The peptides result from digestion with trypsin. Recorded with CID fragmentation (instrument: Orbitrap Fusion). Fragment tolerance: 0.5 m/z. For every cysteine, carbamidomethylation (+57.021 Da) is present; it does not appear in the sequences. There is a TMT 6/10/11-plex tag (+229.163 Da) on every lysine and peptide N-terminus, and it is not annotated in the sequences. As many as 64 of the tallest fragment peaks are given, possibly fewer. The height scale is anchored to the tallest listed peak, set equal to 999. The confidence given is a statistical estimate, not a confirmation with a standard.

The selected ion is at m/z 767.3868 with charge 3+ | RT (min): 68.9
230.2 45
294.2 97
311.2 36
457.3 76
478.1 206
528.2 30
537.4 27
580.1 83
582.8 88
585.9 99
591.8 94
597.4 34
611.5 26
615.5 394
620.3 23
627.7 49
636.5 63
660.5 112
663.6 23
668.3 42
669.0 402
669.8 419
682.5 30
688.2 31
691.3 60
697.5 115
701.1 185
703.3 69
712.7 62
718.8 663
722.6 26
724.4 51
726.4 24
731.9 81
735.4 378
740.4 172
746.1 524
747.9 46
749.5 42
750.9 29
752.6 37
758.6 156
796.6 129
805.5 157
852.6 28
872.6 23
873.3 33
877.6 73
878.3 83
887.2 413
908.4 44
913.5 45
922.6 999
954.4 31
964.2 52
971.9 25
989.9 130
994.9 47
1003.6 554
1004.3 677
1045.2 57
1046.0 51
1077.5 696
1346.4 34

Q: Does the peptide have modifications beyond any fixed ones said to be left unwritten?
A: Yes. To be listed: oxidation on M14.

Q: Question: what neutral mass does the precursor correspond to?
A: Applying (m/z − 1.00728) × 3 yields 2299.139 Da.

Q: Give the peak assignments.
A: 294.2 (y2); 457.3 (y3); 478.1 (b4++); 528.2 (y4); 582.8 (b6++); 591.8 (b11+++); 597.4 (b3); 611.5 (b7++); 615.5 (b12+++); 669.0 (b8++); 669.8 (b13+++); 691.3 (y5); 718.8 (b14+++); 796.6 (b10-H2O++); 805.5 (b10++); 852.6 (y12++); 887.2 (b11++); 913.5 (b12-H2O++); 922.6 (b12++); 1004.3 (b13++); 1077.5 (b14++); 1346.4 (y11)

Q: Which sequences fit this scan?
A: ETHKPLGDWSYAYM(+15.99)Q
Match confidence: 99%

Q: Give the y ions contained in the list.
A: y2, y3, y4, y5, y11 and y12.

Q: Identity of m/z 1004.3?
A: m/z 1004.3 = b13++; the first 13 residues (ETHKPLGDWSYAY), charge 2+.

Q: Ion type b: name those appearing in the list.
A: b3, b4, b6, b7, b8, b10, b11, b12, b13 and b14.